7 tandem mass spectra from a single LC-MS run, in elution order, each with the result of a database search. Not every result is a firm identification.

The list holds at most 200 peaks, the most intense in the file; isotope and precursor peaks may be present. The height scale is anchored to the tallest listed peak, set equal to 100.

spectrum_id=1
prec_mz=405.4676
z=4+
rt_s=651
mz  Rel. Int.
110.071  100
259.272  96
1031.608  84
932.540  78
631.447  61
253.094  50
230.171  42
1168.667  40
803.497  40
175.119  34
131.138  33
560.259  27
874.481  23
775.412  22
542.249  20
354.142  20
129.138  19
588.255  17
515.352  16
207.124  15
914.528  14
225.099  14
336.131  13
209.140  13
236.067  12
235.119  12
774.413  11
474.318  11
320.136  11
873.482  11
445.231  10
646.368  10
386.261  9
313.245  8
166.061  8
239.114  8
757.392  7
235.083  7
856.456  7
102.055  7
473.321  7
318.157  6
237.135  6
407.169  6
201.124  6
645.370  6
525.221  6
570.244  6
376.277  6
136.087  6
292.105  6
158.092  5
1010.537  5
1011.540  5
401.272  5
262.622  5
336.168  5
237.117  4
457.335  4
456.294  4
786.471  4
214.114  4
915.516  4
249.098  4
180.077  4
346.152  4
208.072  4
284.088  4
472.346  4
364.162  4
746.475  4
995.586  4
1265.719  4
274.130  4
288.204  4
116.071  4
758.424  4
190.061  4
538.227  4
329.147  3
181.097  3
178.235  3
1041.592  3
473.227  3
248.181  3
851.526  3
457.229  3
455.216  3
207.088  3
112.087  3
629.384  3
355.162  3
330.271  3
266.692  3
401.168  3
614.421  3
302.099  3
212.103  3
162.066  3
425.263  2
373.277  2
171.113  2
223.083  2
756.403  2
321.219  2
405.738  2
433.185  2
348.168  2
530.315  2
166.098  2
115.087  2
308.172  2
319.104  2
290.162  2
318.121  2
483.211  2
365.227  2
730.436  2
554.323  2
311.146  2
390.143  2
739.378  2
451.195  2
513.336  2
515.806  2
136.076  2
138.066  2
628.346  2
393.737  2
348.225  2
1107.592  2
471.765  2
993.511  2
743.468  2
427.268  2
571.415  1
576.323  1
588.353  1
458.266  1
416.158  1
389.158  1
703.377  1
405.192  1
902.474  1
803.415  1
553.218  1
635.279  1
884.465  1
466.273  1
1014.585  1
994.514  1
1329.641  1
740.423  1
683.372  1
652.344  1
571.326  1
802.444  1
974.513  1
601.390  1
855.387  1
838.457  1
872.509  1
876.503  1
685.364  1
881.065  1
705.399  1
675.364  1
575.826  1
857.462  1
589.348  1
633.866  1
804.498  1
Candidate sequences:
  DHTPHVEGDVK[TMT6plex]R	firm
Explained intensity: 61%
Protein match: Catalase X (katX, P94377)
Taxon: Bacillus subtilis
Order not shown by the fragments: D1-H2
Explained peaks:
m/z 102.055: imm(E)
m/z 110.071: imm(H)
m/z 112.087: imm(R-NH3)
m/z 129.138: reporter
m/z 131.138: reporter
m/z 158.092: y1-NH3
m/z 175.119: y1
m/z 207.124: internal PH-CO
m/z 209.140: internal HV-CO
m/z 225.099: a2
m/z 230.171: whole tag
m/z 235.083: b2-H2O
m/z 235.119: internal PH
m/z 237.135: internal HV
m/z 239.114: internal HT
m/z 253.094: b2
m/z 266.692: y2++
m/z 284.088: internal EGD-H2O
m/z 302.099: internal EGD
m/z 318.157: internal HTP-H2O
m/z 336.131: b3-H2O
m/z 336.168: internal HTP
m/z 354.142: b3
m/z 365.227: y4-NH3++
m/z 393.737: y5-NH3++
m/z 401.168: internal VEGD
m/z 433.185: b4-H2O
m/z 451.195: b4
m/z 457.335: internal VK[TMT6plex]
m/z 473.227: internal HTPH
m/z 515.352: y2-NH3
m/z 560.259: a5
m/z 570.244: b5-H2O
m/z 575.826: y8-H2O++
m/z 576.323: y8-NH3++
m/z 588.255: b5
m/z 614.421: y3-NH3
m/z 629.384: internal GDVK[TMT6plex]
m/z 631.447: y3
m/z 635.279: internal PHVEGD
m/z 746.475: y4
m/z 786.471: y5-NH3
m/z 803.497: y5
m/z 804.498: y5 isotope
m/z 914.528: y6-H2O
m/z 915.516: y6-NH3
m/z 932.540: y6
m/z 1014.585: y7-NH3
m/z 1031.608: y7
m/z 1168.667: y8
m/z 1265.719: y9

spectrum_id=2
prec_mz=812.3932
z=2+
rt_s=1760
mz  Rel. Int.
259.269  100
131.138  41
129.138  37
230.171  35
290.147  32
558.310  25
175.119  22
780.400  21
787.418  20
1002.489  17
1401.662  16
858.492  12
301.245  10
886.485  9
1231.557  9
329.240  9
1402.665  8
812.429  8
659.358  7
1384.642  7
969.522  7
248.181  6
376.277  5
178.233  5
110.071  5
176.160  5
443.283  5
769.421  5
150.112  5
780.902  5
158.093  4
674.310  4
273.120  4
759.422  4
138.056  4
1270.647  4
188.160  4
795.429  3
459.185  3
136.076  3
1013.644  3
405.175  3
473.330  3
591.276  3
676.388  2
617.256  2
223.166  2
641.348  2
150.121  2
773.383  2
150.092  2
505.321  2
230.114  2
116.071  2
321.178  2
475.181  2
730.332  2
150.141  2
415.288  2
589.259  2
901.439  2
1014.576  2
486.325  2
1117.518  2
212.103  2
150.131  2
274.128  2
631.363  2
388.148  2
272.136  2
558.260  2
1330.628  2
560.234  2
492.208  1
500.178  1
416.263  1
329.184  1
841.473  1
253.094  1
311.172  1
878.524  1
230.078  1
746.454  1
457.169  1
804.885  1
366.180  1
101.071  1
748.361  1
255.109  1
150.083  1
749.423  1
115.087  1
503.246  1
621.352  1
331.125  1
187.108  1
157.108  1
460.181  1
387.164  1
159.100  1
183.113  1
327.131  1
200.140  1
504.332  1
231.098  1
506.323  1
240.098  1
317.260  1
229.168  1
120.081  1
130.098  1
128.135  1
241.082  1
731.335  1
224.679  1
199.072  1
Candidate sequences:
  [TMT6plex]-VNDTQVM[Oxidation]VSDDR	firm
Explained intensity: 58%
Protein match: Sporulation cortex protein CoxA (coxA, P94446)
Taxon: Bacillus subtilis
Order not shown by the fragments: none
Explained peaks:
m/z 101.071: imm(Q)
m/z 128.135: reporter
m/z 129.138: reporter
m/z 131.138: reporter
m/z 157.108: y1-H2O
m/z 158.093: y1-NH3
m/z 175.119: y1
m/z 230.171: whole tag
m/z 272.136: y2-H2O
m/z 273.120: y2-NH3
m/z 290.147: y2
m/z 301.245: a1
m/z 311.172: internal TQV-H2O
m/z 329.184: internal TQV
m/z 329.240: b1
m/z 331.125: internal NDT
m/z 387.164: y3-H2O
m/z 388.148: y3-NH3
m/z 405.175: y3
m/z 415.288: a2
m/z 443.283: b2
m/z 459.185: internal NDTQ
m/z 475.181: y4-NH3
m/z 492.208: y4
m/z 558.310: b3
m/z 591.276: y5
m/z 631.363: a4
m/z 641.348: b4-H2O
m/z 659.358: b4
m/z 674.310: y6-CH4SO
m/z 759.422: a5
m/z 773.383: y7-CH4SO
m/z 780.400: prec-CH4SO++
m/z 780.902: prec-CH4SO++ isotope
m/z 787.418: b5
m/z 858.492: a6
m/z 886.485: b6
m/z 901.439: y8-CH4SO
m/z 969.522: b7-CH4SO
m/z 1002.489: y9-CH4SO
m/z 1117.518: y10-CH4SO
m/z 1231.557: y11-CH4SO
m/z 1270.647: b10-CH4SO

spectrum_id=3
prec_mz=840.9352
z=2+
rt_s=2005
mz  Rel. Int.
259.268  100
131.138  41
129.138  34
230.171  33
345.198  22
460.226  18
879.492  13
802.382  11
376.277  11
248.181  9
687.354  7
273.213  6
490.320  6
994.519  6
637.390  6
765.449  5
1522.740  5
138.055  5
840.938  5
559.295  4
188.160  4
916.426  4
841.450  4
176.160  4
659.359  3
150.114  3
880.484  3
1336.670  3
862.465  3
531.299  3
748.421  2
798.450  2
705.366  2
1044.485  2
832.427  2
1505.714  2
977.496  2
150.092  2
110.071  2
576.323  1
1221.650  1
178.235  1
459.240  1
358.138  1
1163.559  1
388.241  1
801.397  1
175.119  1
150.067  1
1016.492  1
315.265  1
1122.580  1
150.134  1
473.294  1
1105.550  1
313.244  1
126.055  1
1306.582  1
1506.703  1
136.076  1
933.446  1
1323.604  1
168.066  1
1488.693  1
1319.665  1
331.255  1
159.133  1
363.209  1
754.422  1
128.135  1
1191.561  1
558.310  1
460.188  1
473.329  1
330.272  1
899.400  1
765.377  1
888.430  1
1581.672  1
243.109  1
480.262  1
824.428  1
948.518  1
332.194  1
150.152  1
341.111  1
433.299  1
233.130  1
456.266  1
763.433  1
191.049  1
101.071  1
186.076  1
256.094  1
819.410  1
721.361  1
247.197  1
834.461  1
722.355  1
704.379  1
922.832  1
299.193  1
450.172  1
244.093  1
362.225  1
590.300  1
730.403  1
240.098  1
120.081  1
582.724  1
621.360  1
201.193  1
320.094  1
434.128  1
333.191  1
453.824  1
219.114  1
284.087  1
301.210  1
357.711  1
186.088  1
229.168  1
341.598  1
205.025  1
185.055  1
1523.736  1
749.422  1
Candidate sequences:
  [TMT6plex]-N[Deamidated]DVQN[Deamidated]NQFNK[TMT6plex]	good
Explained intensity: 56%
Protein match: Translation initiation factor IF-2 (infB, P17889)
Taxon: Bacillus subtilis
Order not shown by the fragments: none
Explained peaks:
m/z 101.071: imm(Q)
m/z 120.081: imm(F)
m/z 128.135: reporter
m/z 129.138: reporter
m/z 131.138: reporter
m/z 230.171: whole tag
m/z 345.198: b1
m/z 358.138: internal QN[Deamidated]N
m/z 376.277: y1
m/z 460.226: b2
m/z 473.294: y2-NH3
m/z 490.320: y2
m/z 531.299: a3
m/z 559.295: b3
m/z 637.390: y3
m/z 659.359: a4
m/z 687.354: b4
m/z 748.421: y4-NH3
m/z 749.422: y4-NH3 isotope
m/z 765.449: y4
m/z 802.382: b5
m/z 832.427: prec-NH3++
m/z 840.938: prec++
m/z 862.465: y5-NH3
m/z 879.492: y5
m/z 888.430: a6
m/z 899.400: b6-NH3
m/z 916.426: b6
m/z 977.496: y6-NH3
m/z 994.519: y6
m/z 1016.492: a7
m/z 1044.485: b7
m/z 1105.550: y7-NH3
m/z 1122.580: y7
m/z 1163.559: a8
m/z 1191.561: b8
m/z 1221.650: y8
m/z 1336.670: y9

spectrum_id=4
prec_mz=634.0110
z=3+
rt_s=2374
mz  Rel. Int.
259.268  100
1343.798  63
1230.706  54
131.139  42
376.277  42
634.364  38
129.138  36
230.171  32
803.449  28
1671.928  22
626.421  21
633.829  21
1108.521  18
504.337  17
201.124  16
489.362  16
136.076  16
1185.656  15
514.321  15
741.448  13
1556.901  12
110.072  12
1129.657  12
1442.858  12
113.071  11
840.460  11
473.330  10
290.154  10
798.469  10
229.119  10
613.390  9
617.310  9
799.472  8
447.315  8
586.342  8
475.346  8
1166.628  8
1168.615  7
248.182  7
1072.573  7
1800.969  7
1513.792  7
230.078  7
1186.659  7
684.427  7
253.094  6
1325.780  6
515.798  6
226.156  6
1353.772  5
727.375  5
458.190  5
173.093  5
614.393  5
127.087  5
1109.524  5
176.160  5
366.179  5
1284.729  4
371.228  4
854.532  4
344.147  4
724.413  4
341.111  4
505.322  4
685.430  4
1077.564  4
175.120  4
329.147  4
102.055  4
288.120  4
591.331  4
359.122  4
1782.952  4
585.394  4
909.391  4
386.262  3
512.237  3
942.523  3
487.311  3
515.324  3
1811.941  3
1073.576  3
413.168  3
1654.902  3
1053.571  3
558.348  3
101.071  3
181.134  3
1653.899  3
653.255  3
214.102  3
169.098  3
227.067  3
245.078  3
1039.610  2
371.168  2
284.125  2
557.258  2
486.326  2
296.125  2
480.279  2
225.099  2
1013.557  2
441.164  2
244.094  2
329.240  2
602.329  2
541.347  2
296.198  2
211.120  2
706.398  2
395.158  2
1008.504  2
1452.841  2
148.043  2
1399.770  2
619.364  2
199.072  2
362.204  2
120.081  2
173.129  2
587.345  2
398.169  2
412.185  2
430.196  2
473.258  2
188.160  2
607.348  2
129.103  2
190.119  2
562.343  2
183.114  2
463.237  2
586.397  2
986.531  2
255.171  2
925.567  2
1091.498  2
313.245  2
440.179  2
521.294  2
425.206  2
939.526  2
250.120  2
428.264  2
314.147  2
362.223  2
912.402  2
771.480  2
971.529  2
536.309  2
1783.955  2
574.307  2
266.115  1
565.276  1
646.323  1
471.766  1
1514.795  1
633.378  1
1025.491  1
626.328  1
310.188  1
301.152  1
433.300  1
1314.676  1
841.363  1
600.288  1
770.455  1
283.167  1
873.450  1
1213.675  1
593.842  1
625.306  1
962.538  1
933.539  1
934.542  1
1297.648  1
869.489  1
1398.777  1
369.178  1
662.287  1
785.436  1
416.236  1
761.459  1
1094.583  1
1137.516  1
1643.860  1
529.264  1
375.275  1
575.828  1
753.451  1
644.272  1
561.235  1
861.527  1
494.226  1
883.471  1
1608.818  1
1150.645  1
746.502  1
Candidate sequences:
  VEDNVLTVARPSDQK[TMT6plex]	good
Explained intensity: 40%
Protein match: Large ribosomal subunit protein uL6 (rplF, P46898)
Taxon: Bacillus subtilis
Order not shown by the fragments: none
Explained peaks:
m/z 101.071: imm(Q)
m/z 102.055: imm(E)
m/z 129.138: reporter
m/z 131.139: reporter
m/z 201.124: a2
m/z 229.119: b2
m/z 230.171: whole tag
m/z 310.188: y3++
m/z 329.147: internal DNV
m/z 341.111: internal EDN-H2O
m/z 344.147: b3
m/z 359.122: internal EDN
m/z 376.277: y1
m/z 428.264: internal TVAR
m/z 430.196: a4
m/z 440.179: b4-H2O
m/z 441.164: b4-NH3
m/z 458.190: b4
m/z 471.766: y6-NH3++
m/z 480.279: y6++
m/z 486.326: y2-H2O
m/z 487.311: y2-NH3
m/z 504.337: y2
m/z 515.798: y7++
m/z 529.264: a5
m/z 557.258: b5
m/z 607.348: y9-NH3++
m/z 619.364: y3
m/z 706.398: y4
m/z 785.436: y5-H2O
m/z 803.449: y5
m/z 942.523: y6-NH3
m/z 1013.557: y7-NH3
m/z 1129.657: y8
m/z 1213.675: y9-NH3
m/z 1230.706: y9
m/z 1325.780: y10-H2O
m/z 1343.798: y10
m/z 1442.858: y11
m/z 1556.901: y12
m/z 1654.902: y13-NH3
m/z 1671.928: y13
m/z 1782.952: y14-H2O
m/z 1783.955: y14-H2O isotope
m/z 1800.969: y14

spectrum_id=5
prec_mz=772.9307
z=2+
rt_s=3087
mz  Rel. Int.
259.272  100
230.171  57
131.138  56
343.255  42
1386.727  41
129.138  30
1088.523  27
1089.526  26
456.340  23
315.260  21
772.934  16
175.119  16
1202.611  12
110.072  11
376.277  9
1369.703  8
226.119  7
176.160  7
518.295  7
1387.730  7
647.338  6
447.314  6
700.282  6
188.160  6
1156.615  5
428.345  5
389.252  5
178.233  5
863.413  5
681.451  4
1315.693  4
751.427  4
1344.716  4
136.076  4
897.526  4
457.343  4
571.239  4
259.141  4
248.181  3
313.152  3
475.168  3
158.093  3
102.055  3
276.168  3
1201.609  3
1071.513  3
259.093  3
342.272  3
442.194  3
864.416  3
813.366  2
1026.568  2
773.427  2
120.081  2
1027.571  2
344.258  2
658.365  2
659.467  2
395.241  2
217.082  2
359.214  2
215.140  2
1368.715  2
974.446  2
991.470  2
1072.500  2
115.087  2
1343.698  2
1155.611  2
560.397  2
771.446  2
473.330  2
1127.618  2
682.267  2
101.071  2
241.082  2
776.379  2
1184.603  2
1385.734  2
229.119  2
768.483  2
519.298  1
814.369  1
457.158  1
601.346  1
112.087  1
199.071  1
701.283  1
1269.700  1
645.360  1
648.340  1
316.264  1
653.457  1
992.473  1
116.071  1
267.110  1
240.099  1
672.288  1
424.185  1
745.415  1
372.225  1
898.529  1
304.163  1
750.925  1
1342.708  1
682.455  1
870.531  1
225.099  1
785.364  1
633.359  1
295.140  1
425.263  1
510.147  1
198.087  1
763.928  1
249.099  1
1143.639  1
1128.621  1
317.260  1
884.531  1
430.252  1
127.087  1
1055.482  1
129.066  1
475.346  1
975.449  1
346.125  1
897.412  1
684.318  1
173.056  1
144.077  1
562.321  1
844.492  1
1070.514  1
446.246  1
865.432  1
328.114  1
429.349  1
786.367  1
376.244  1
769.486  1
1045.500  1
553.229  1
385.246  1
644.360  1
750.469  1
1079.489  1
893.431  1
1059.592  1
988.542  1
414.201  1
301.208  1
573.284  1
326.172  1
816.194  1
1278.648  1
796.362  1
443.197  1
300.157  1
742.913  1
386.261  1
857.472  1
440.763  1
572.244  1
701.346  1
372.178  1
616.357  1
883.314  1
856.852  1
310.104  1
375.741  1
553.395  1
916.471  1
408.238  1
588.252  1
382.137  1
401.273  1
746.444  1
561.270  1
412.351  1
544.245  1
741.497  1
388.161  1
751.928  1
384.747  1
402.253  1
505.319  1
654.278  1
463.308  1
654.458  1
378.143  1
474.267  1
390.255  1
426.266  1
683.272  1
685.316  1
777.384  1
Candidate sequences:
  [TMT6plex]-LLPQSEEEITR at M+1	firm
Explained intensity: 55%
Protein match: Fructose-1,6-bisphosphatase class 2 (glpX, Q03224)
Taxon: Bacillus subtilis
Order not shown by the fragments: none
Explained peaks:
m/z 101.071: imm(Q)
m/z 102.055: imm(E)
m/z 112.087: imm(R-NH3)
m/z 129.138: reporter
m/z 131.138: reporter
m/z 158.093: y1-NH3
m/z 175.119: y1
m/z 230.171: whole tag
m/z 259.141: y2-NH3
m/z 276.168: y2
m/z 295.140: internal PQS-H2O
m/z 313.152: internal PQS
m/z 315.260: a1
m/z 316.264: a1 isotope
m/z 328.114: internal SEE-H2O
m/z 343.255: b1
m/z 344.258: b1 isotope
m/z 346.125: internal SEE
m/z 372.178: internal EEI
m/z 372.225: y3-NH3
m/z 389.252: y3
m/z 390.255: y3 isotope
m/z 428.345: a2
m/z 429.349: a2 isotope
m/z 442.194: internal PQSE
m/z 443.197: internal PQSE isotope
m/z 456.340: b2
m/z 457.343: b2 isotope
m/z 475.168: internal SEEE
m/z 518.295: y4
m/z 519.298: y4 isotope
m/z 553.395: b3
m/z 571.239: internal PQSEE
m/z 572.244: internal PQSEE isotope
m/z 647.338: y5
m/z 648.340: y5 isotope
m/z 653.457: a4
m/z 654.458: a4 isotope
m/z 681.451: b4
m/z 682.455: b4 isotope
m/z 700.282: internal PQSEEE
m/z 701.283: internal PQSEEE isotope
m/z 750.469: b5-H2O
m/z 768.483: b5
m/z 769.486: b5 isotope
m/z 776.379: y6
m/z 777.384: y6 isotope
m/z 863.413: y7
m/z 864.416: y7 isotope
m/z 897.526: b6
m/z 898.529: b6 isotope
m/z 974.446: y8-NH3
m/z 975.449: y8-NH3 isotope
m/z 991.470: y8
m/z 992.473: y8 isotope
m/z 1026.568: b7
m/z 1027.571: b7 isotope
m/z 1070.514: y9-H2O
m/z 1071.513: y9-H2O isotope
m/z 1088.523: y9
m/z 1089.526: y9 isotope
m/z 1127.618: a8
m/z 1128.621: a8 isotope
m/z 1155.611: b8
m/z 1156.615: b8 isotope
m/z 1201.609: y10
m/z 1202.611: y10 isotope

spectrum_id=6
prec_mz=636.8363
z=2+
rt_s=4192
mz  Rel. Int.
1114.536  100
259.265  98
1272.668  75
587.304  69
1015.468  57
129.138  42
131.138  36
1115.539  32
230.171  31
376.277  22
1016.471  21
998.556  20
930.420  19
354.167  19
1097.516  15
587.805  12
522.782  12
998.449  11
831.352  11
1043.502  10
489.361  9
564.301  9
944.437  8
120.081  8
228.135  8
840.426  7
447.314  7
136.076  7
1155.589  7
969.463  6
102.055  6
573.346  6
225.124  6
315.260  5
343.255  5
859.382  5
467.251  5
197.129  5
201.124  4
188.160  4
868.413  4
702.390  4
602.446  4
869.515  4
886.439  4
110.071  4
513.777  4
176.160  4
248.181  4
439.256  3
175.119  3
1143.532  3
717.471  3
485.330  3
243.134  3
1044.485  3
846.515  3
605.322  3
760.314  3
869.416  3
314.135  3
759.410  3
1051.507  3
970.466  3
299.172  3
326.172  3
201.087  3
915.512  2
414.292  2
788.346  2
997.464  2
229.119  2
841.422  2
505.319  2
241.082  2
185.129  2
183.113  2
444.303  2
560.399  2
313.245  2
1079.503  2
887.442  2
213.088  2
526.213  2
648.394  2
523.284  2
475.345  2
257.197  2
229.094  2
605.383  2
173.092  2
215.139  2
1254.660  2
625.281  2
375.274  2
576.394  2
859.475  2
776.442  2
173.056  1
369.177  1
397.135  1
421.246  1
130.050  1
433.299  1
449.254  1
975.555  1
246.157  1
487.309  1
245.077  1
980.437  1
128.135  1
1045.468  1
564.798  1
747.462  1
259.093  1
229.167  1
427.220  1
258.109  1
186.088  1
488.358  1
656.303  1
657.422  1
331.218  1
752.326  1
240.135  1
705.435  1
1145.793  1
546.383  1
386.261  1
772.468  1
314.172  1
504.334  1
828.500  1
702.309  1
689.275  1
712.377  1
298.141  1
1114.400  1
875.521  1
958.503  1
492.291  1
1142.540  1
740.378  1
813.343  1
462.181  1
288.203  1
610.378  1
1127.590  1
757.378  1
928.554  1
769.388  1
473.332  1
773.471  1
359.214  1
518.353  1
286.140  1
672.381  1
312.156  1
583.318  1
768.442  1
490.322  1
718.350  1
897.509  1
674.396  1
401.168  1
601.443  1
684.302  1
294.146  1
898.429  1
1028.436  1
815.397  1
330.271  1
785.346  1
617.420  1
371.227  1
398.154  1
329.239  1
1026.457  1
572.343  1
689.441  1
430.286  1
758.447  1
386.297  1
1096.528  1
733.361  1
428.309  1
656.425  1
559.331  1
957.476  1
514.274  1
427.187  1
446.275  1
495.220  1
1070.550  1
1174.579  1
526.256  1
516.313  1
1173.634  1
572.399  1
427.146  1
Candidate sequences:
  [TMT6plex]-LAAYVQEEV plus a sodium ion in place of a proton (+21.982 Da), site not determined	tentative
Explained peaks:
m/z 102.055: imm(E)
m/z 128.135: reporter
m/z 129.138: reporter
m/z 131.138: reporter
m/z 136.076: imm(Y)
m/z 229.119: y2-H2O
m/z 230.171: whole tag
m/z 315.260: a1
m/z 343.255: b1
m/z 386.297: a2
m/z 398.154: y3
m/z 414.292: b2
m/z 485.330: b3
m/z 526.213: y4
m/z 625.281: y5
m/z 648.394: b4
m/z 747.462: b5
m/z 788.346: y6
m/z 859.382: y7
m/z 875.521: b6
m/z 930.420: y8
m/z 1127.590: a8
m/z 1155.589: b8
m/z 1272.668: prec

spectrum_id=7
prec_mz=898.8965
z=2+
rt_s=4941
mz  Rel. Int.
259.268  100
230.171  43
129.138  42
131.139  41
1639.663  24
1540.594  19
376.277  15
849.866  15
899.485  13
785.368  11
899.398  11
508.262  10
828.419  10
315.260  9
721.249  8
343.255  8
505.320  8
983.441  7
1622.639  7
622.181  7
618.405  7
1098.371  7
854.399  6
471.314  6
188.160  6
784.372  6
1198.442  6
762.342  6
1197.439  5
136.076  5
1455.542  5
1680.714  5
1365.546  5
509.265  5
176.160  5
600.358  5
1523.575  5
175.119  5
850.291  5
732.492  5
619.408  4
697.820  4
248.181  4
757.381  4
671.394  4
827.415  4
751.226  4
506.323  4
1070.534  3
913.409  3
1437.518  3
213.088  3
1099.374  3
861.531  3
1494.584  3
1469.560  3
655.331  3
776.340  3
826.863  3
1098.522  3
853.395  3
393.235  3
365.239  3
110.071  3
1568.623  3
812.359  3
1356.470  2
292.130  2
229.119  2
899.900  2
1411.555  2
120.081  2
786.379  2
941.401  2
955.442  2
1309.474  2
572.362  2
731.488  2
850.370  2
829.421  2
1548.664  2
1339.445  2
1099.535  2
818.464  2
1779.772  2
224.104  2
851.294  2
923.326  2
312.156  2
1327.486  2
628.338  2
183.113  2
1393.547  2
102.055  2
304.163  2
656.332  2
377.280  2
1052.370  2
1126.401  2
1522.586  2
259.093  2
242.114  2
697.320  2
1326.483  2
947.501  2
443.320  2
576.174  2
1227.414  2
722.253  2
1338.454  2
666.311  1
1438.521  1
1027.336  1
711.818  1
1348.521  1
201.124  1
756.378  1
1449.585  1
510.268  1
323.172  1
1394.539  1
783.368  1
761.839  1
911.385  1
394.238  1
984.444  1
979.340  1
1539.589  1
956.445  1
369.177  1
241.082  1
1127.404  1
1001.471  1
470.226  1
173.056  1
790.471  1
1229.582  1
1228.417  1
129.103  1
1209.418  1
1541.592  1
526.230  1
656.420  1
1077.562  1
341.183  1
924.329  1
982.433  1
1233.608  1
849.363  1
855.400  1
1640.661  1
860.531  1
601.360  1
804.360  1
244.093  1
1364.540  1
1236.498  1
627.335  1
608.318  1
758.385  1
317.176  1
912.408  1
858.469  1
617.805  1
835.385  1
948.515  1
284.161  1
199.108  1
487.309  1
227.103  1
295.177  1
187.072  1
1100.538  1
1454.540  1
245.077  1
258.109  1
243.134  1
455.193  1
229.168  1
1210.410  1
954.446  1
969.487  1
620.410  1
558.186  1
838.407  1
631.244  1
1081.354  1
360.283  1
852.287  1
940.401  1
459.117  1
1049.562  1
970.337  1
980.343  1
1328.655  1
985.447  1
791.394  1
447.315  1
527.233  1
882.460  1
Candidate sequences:
  [TMT6plex]-LQEAFEEYC[Carbamidomethyl]EEV plus a sodium ion in place of a proton (+21.982 Da), site not determined	tentative
Explained peaks:
m/z 102.055: imm(E)
m/z 120.081: imm(F)
m/z 129.138: reporter
m/z 131.139: reporter
m/z 136.076: imm(Y)
m/z 229.119: y2-H2O
m/z 230.171: whole tag
m/z 315.260: a1
m/z 343.255: b1
m/z 443.320: a2
m/z 471.314: b2
m/z 558.186: y4
m/z 572.362: a3
m/z 600.358: b3
m/z 601.360: b3 isotope
m/z 671.394: b4
m/z 721.249: y5
m/z 722.253: y5 isotope
m/z 790.471: a5
m/z 818.464: b5
m/z 850.291: y6
m/z 851.294: y6 isotope
m/z 947.501: b6
m/z 979.340: y7
m/z 980.343: y7 isotope
m/z 1126.401: y8
m/z 1127.404: y8 isotope
m/z 1197.439: y9
m/z 1198.442: y9 isotope
m/z 1326.483: y10
m/z 1327.486: y10 isotope
m/z 1437.518: y11-NH3
m/z 1438.521: y11-NH3 isotope
m/z 1454.540: y11

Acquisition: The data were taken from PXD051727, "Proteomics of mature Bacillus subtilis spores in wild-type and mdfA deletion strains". Derived from Bacillus subtilis PY79. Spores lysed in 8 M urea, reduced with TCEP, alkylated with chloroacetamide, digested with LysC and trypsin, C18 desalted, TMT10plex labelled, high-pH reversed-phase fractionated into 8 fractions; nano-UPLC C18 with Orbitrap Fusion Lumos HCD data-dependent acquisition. Sample details: strain: PY79; material: mature spores; extract: high pH reversed-phase peptide fraction; fraction: 1. The digest was prepared with trypsin.